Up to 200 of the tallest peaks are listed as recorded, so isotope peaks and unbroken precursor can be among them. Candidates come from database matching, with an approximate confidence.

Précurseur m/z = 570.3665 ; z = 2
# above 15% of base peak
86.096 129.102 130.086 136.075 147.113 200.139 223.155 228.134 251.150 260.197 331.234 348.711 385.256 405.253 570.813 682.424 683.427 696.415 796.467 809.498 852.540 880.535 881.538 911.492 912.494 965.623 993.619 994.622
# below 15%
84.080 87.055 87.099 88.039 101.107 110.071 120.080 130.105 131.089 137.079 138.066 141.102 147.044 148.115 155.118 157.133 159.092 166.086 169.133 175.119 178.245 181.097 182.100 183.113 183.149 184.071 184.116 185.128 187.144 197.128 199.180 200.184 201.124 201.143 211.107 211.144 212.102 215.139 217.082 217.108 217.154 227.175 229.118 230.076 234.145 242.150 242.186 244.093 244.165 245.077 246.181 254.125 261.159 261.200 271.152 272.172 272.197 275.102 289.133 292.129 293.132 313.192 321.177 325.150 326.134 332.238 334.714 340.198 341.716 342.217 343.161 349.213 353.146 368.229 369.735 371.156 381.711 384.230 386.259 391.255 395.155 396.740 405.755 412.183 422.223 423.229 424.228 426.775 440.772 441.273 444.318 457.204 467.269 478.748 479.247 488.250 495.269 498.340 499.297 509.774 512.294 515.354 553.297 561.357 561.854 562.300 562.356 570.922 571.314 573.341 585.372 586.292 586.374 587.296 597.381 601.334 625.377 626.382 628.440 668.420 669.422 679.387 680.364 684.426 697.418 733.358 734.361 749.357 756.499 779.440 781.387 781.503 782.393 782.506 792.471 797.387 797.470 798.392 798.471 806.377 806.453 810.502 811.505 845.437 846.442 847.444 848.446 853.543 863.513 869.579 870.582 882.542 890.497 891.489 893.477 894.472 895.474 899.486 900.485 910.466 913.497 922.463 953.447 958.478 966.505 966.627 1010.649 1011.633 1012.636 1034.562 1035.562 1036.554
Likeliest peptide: NRLQLALALK, 99%
Mods: none
Theoretical neutral mass: 1138.7186 Da
Mass error: -0.2 ppm
Bonds covered: 8 of 9
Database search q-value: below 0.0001
Protein's organism: Prevotella intermedia
Assigned peaks:
* 84.080 = immonium K-17
* 86.096 = immonium L/I
* 87.055 = a1
* 87.099 = immonium L/I+i
* 101.107 = immonium K
* 129.102 = y1-18
* 130.086 = y1-17
* 130.105 = y1-18+i
* 131.089 = y1-17+i
* 147.113 = y1
* 148.115 = y1+i
* 157.133 = int(LA-28)
* 185.128 = int(LA)
* 242.150 = int(LQ)
* 242.186 = y2-18
* 254.125 = b2-17
* 260.197 = y2
* 261.200 = y2+i
* 271.152 = b2
* 313.192 = b5^2
* 331.234 = y3
* 332.238 = y3+i
* 340.198 = b6-17^2
* 348.711 = b6^2
* 349.213 = b6^2+i
* 396.740 = b7-17^2
* 405.253 = b7^2
* 405.755 = b7^2+i
* 440.772 = b8^2
* 441.273 = b8^2+i
* 444.318 = y4
* 495.269 = b4-17
* 512.294 = b4
* 515.354 = y5
* 561.357 = precursor-18^2
* 561.854 = precursor-17^2
* 562.356 = precursor-17^2+i
* 597.381 = a5
* 625.377 = b5
* 626.382 = b5+i
* 628.440 = y6
* 668.420 = a6
* 669.422 = a6+i
* 679.387 = b6-17
* 696.415 = b6
* 697.418 = b6+i
* 756.499 = y7
* 781.503 = a7
* 782.506 = a7+i
* 792.471 = b7-17
* 809.498 = b7
* 810.502 = b7+i
* 811.505 = b7+2i
* 852.540 = a8
* 853.543 = a8+i
* 863.513 = b8-17
* 869.579 = y8
* 870.582 = y8+i
* 880.535 = b8
* 881.538 = b8+i
* 882.542 = b8+2i
* 965.623 = a9
* 966.627 = a9+i
* 993.619 = b9
* 994.622 = b9+i
Probable second peptide in the scan: NIDNPSLPIR/2 at m/z 569.81, with y1 175.119, b2 228.134, b3 343.161, y3 385.256, b4 457.204, y4 498.340, y5 585.372, y6 682.424, y7 796.467, y8 911.492

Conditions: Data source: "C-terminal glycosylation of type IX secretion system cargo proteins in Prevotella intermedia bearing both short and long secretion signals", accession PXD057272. Species of origin: Prevotella intermedia ATCC 25611 = DSM 20706. Enzymatic digestion was performed using trypsin. Mass spectrometer: Orbitrap Fusion Lumos.